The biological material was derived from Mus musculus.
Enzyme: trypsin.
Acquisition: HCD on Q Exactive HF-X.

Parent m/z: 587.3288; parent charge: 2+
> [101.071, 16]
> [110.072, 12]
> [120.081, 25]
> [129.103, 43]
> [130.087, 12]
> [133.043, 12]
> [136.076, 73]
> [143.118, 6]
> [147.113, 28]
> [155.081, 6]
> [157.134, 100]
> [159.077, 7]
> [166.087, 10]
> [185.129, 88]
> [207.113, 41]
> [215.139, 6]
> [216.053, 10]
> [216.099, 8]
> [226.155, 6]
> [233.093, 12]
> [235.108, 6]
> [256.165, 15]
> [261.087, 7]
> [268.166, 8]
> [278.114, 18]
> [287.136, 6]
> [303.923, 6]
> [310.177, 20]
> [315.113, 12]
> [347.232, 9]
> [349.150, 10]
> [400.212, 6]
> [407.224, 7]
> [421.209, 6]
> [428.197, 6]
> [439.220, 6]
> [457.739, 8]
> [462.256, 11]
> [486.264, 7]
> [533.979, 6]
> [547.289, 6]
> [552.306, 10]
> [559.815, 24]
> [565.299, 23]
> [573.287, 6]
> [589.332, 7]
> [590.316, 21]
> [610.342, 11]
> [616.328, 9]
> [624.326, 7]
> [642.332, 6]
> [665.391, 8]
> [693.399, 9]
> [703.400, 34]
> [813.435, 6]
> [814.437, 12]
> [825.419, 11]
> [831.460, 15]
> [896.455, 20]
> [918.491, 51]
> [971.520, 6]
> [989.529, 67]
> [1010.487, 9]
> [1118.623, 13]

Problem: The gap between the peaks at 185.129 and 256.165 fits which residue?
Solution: Difference 71.036, in line with alanine (A) (residue mass 71.037).

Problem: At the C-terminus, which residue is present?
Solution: Lysine, written K.

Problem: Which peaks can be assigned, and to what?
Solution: 147.113: y1; 347.232: y3; 462.256: y4; 590.316: y5; 703.400: y6; 831.460: y7; 918.491: y8; 989.529: y9; 185.129: b2; 256.165: b3; 129.103: y1-H2O; 130.087: y1-NH3; 573.287: y5-NH3; 814.437: y7-NH3; 407.224: y7-H2O++; 971.520: y9-H2O; 486.264: y9-H2O++; 896.455: b9-H2O; 157.134: a2; 159.077: internal AS; 216.099: internal SQ; 287.136: internal ASQ; 101.071: immonium Q

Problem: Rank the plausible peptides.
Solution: ALASQLQDSLK
P(correct): 99%
Probable co-eluting peptide: YNAC[Carbamidomethyl]ILEYK, 2+, precursor 587.29. Ions: 278.114: b2; 310.177: y2; 349.150: b3; 439.220: y3; 552.306: y4; 665.391: y5; 825.419: y6